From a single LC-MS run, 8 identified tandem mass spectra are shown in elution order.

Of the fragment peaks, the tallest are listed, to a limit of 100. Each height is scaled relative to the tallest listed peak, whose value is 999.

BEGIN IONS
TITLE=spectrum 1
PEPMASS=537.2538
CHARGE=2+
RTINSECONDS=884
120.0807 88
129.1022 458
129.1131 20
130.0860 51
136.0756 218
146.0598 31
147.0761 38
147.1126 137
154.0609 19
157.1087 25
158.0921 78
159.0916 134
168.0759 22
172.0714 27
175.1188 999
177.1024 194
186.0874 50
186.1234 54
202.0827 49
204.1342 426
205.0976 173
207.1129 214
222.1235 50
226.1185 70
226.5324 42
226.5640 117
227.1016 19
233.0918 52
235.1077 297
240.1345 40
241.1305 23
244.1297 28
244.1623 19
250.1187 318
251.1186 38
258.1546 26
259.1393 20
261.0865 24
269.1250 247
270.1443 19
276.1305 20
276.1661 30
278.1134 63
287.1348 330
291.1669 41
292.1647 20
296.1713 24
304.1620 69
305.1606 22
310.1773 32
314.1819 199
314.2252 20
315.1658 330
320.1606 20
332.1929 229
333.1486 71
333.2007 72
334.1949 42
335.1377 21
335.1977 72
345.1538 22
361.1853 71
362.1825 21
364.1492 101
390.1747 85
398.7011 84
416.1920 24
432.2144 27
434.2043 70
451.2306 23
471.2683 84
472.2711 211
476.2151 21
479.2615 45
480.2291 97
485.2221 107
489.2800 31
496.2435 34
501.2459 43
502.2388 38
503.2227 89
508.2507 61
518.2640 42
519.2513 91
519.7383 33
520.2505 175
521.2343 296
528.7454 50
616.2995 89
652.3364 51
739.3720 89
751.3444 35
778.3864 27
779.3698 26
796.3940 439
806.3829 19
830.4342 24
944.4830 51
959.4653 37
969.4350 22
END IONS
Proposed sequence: NYGSYKGER
How sure: 0.99
Chemical formula: C46H68N14O16
Share of listed intensity explained: 37%
Cleavages seen: 8 of 8
Fragment assignments:
129.11	immonium R
136.08	immonium Y
157.11	y1-H2O
158.09	y1-NH3
175.12	y1
250.12	a2
261.09	b2-NH3
278.11	b2
287.13	y2-NH3
304.16	y2
315.17	int(KGE)
335.14	b3
361.19	y3
398.70	y7++
471.27	y4-H2O
480.23	y8++
489.28	y4
528.75	p-NH3++
652.34	y5
739.37	y6
778.39	y7-H2O
779.37	y7-NH3
796.39	y7
959.47	y8

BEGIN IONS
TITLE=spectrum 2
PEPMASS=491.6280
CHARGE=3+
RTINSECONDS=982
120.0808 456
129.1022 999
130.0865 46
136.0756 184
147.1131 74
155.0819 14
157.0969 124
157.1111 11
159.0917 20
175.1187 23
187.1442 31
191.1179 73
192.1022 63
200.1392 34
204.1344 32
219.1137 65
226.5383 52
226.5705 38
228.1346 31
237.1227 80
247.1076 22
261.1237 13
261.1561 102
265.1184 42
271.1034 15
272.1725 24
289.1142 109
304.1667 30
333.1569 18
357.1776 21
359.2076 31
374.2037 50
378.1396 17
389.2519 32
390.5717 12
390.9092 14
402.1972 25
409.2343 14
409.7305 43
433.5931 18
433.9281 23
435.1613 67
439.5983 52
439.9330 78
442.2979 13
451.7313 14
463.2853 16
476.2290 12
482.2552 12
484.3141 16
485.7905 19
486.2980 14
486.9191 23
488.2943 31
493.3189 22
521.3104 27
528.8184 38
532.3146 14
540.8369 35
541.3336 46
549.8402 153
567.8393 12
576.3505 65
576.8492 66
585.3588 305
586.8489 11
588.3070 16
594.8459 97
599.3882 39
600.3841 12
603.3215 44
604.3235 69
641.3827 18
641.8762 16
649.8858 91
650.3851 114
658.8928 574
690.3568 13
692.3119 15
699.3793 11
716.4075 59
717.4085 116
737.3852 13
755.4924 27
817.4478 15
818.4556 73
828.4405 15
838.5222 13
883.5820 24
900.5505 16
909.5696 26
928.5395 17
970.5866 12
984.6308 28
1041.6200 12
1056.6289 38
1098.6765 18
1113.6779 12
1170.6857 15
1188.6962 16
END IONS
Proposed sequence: GVFANTKRPIKGGK
How sure: 0.99
Chemical formula: C66H113N21O17
Share of listed intensity explained: 63%
Cleavages seen: 11 of 13
Fragment assignments:
120.08	immonium F
129.10	a2
130.09	y1-NH3
147.11	y1
157.10	b2
191.12	int(FA-CO)
204.13	y2
219.11	int(FA)
261.16	y3
304.17	b3
333.16	int(FAN)
389.25	y4
439.60	y12+++
439.93	y12+++ M+1
442.30	y8++
484.31	y9-NH3++
540.84	y10-H2O++
541.33	y10-NH3++
549.84	y10++
576.35	y11-H2O++
576.85	y11-NH3++
585.36	y11++
599.39	y6
649.89	y12-H2O++
650.39	y12-NH3++
658.89	y12++
755.49	y7
883.58	y8
984.63	y9
1098.68	y10

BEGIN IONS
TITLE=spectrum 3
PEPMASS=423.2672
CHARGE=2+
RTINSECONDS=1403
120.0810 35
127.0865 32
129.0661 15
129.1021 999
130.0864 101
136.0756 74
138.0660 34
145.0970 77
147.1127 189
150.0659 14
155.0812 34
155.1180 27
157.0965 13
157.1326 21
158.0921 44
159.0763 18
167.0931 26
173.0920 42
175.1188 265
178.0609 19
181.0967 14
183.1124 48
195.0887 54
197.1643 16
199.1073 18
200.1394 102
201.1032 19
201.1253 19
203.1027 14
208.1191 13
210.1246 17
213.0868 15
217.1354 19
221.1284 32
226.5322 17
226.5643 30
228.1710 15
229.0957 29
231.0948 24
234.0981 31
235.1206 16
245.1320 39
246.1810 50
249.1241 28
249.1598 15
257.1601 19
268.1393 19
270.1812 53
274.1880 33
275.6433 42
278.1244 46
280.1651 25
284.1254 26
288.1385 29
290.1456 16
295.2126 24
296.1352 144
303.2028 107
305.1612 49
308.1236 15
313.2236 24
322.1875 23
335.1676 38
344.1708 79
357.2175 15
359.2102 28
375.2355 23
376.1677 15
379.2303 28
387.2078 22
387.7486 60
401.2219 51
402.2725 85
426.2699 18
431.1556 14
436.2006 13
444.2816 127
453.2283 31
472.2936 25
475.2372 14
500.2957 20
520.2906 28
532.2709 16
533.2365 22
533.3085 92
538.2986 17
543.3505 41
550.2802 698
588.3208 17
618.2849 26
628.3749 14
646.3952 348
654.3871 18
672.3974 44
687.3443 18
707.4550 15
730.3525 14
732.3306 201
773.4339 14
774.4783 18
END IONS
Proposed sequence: AKLMVGVK
How sure: 0.99
Chemical formula: C38H72N10O9S
Share of listed intensity explained: 41%
Cleavages seen: 7 of 7
Fragment assignments:
129.10	y1-H2O
130.09	y1-NH3
147.11	y1
183.11	b2-NH3
200.14	b2
228.17	y2-H2O
246.18	y2
288.14	int(MVG)
295.21	b3-H2O
303.20	y3
313.22	b3
387.21	int(MVGV)
387.75	y7++
401.22	int(LMVG)
402.27	y4
472.29	int(KLMV)
533.31	y5
646.40	y6

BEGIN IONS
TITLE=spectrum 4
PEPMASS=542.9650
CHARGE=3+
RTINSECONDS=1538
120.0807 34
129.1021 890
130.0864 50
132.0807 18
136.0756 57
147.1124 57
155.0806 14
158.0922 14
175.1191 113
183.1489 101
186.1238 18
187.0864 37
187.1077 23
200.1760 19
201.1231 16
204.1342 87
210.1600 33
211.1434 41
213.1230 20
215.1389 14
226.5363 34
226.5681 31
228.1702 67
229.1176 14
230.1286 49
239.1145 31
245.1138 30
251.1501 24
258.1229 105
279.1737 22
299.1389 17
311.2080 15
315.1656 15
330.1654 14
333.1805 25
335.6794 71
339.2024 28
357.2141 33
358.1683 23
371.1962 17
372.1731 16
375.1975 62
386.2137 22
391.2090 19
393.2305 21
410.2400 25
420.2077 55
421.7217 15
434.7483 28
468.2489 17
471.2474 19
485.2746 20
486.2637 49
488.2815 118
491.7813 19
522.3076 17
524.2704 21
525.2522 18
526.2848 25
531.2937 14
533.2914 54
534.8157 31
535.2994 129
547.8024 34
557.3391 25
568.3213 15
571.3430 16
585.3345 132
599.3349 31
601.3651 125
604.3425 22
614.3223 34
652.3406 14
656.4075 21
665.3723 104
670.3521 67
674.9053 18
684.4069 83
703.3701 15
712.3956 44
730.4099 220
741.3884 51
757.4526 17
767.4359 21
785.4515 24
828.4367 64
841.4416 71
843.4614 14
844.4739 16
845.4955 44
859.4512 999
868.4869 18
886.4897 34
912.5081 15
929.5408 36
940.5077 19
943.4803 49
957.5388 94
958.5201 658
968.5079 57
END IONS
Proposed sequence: LRESVVTTAHLSEGK
How sure: 0.99
Chemical formula: C69H119N21O24
Share of listed intensity explained: 35%
Cleavages seen: 11 of 14
Fragment assignments:
129.10	y1-H2O
130.09	y1-NH3
147.11	y1
186.12	y2-H2O
187.11	y2-NH3
204.13	y2
315.17	y3-H2O
333.18	y3
335.68	y6++
371.20	y7++
393.23	b7++
420.21	y4
421.72	y8++
434.75	b8-H2O++
468.25	b4-H2O
486.26	b4
533.29	y5
547.80	b10++
557.34	a5
585.33	b5
604.34	b11++
652.34	y6-H2O
656.41	a6
670.35	y6
684.41	b6
703.37	b13-H2O++
741.39	y7
757.45	a7
767.44	b7-H2O
785.45	b7
868.49	b8-H2O
886.49	b8
929.54	a9
940.51	b9-NH3
943.48	y9
957.54	b9
Probably mixed in: KVEEIIAER, 2+, precursor 543.81. Ions: y1 175.12, b2 228.17, b3 357.21, y3 375.20, y4 488.28, b5 599.33, y5 601.37, y6 730.41, y7 859.45, b8 912.51, y8 958.52

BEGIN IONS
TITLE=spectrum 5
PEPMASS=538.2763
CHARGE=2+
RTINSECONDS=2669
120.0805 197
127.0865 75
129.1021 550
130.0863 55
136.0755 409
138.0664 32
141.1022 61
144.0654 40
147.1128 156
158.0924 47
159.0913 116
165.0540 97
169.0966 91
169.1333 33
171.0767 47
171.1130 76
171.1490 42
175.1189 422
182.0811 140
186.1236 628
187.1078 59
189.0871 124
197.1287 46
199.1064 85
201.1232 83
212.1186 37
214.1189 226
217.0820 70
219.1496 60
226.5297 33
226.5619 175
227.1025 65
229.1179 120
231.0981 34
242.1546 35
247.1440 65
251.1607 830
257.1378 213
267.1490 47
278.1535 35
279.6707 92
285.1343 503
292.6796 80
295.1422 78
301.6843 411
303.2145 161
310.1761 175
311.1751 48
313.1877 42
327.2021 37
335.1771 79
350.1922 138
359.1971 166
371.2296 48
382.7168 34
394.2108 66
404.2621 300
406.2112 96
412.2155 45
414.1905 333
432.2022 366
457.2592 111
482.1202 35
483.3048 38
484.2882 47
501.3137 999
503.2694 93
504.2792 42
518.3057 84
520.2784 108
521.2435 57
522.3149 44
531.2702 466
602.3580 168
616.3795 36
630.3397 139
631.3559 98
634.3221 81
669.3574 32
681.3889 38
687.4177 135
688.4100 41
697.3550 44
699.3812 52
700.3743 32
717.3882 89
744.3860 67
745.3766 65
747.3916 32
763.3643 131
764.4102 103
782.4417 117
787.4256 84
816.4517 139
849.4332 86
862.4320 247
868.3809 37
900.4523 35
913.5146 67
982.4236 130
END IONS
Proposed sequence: NVVEIDAGMK
How sure: 0.90
Chemical formula: C45H78N12O16S
Share of listed intensity explained: 18%
Cleavages seen: 8 of 9
Fragment assignments:
129.10	y1-H2O
130.09	y1-NH3
147.11	y1
186.12	a2
214.12	b2
278.15	y2
313.19	b3
335.18	y3
406.21	y4
521.24	y5
634.32	y6
763.36	y7
862.43	y8

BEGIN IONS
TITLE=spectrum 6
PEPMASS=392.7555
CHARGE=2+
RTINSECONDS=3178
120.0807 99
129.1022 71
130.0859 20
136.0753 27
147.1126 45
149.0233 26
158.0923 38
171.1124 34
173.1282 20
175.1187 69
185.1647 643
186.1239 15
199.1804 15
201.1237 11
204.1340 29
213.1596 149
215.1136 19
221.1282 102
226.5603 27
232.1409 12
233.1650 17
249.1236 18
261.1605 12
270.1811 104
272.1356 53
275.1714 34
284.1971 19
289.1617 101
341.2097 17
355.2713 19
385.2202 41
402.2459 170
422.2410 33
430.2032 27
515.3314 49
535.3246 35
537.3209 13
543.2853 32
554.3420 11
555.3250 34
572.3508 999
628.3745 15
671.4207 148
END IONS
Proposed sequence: LVGLLGGR
How sure: 0.99
Chemical formula: C35H65N11O9
Share of listed intensity explained: 77%
Cleavages seen: 7 of 7
Fragment assignments:
158.09	y1-NH3
171.11	int(GL)
175.12	y1
185.16	a2
213.16	b2
215.11	y2-NH3
232.14	y2
270.18	b3
272.14	y3-NH3
284.20	int(GLL)
289.16	y3
385.22	y4-NH3
402.25	y4
515.33	y5
555.33	y6-NH3
572.35	y6
671.42	y7

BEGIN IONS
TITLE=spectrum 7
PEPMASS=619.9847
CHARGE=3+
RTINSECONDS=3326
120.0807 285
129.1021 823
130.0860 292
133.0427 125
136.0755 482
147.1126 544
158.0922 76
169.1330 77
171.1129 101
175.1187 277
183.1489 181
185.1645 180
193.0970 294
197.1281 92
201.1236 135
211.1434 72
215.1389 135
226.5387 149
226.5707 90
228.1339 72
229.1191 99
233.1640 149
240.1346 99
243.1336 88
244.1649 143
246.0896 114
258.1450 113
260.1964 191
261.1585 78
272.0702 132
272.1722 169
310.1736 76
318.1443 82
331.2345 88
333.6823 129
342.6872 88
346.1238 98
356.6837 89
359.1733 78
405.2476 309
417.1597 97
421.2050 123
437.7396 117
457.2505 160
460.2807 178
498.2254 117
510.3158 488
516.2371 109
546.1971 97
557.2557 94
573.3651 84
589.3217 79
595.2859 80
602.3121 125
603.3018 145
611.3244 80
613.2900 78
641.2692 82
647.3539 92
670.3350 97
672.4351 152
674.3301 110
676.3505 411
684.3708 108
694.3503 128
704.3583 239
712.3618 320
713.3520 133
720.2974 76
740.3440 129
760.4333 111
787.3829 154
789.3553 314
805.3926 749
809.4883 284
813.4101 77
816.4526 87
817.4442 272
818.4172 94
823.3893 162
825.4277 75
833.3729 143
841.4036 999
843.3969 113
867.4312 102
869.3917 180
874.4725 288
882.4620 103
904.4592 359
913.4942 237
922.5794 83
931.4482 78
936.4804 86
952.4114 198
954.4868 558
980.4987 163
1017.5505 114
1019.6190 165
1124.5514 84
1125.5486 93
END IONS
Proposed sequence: ETREPVELVESEEAIK
How sure: 0.99
Chemical formula: C79H132N20O31
Share of listed intensity explained: 41%
Cleavages seen: 12 of 15
Fragment assignments:
129.10	y1-H2O
130.09	y1-NH3
147.11	y1
260.20	y2
331.23	y3
346.12	int(ESE)
356.68	b6++
417.16	int(SEEA)
421.21	b7++
460.28	y4
498.23	b4-H2O
516.24	b4
589.32	y5
595.29	b5-H2O
613.29	b5
676.35	y6
684.37	a6
694.35	b6-H2O
712.36	b6
787.38	y7-H2O
805.39	y7
813.41	a7
823.39	b7-H2O
841.40	b7
904.46	y8
936.48	b8-H2O
954.49	b8
1017.55	y9
Probably mixed in: LGSYIEDTALR, 2+, precursor 619.32. Ions: b2 171.11, y1 175.12, b3 258.15, y6 704.36, y7 817.44, y8 980.50, y10 1124.55

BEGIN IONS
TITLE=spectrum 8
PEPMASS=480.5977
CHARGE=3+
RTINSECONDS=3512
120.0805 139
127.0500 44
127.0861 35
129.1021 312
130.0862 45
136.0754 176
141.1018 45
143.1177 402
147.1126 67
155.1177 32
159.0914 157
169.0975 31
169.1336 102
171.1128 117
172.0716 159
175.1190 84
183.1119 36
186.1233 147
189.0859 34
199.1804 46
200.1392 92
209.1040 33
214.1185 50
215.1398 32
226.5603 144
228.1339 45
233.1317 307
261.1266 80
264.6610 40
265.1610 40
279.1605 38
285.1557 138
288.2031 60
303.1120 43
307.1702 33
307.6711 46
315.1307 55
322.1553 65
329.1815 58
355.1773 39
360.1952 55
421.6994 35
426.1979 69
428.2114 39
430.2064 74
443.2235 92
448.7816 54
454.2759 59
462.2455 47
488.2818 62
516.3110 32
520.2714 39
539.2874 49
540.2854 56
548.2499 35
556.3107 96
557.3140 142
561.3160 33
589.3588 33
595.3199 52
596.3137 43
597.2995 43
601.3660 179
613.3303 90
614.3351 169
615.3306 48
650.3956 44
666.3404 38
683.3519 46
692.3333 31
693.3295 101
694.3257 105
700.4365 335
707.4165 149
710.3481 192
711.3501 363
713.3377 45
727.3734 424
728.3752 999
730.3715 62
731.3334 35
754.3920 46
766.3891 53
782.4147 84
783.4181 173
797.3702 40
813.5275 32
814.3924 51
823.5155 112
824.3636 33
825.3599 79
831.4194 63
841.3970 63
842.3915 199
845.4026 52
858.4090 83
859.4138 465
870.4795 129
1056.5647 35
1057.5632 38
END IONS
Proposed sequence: GLNVWYGPVHAVK
How sure: 0.99
Chemical formula: C69H102N18O16
Share of listed intensity explained: 19%
Cleavages seen: 8 of 12
Fragment assignments:
129.10	y1-H2O
130.09	y1-NH3
136.08	immonium Y
143.12	a2
147.11	y1
159.09	immonium W
171.11	b2
285.16	b3
454.28	y4
520.27	y9-NH3++
650.40	y6
707.42	y7
870.48	y8
1056.56	y9
1057.56	y9 M+1

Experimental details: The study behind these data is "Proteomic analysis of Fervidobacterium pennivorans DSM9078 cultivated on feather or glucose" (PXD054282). Species of origin: Fervidobacterium pennivorans DSM 9078. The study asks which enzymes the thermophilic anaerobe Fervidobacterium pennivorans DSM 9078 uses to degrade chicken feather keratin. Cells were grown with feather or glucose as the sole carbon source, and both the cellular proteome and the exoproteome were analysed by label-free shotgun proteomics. Sample details: strain: DSM 9078; genome: CP003260. The digesting enzyme was trypsin. The mass spectrometer was Orbitrap Exploris 480.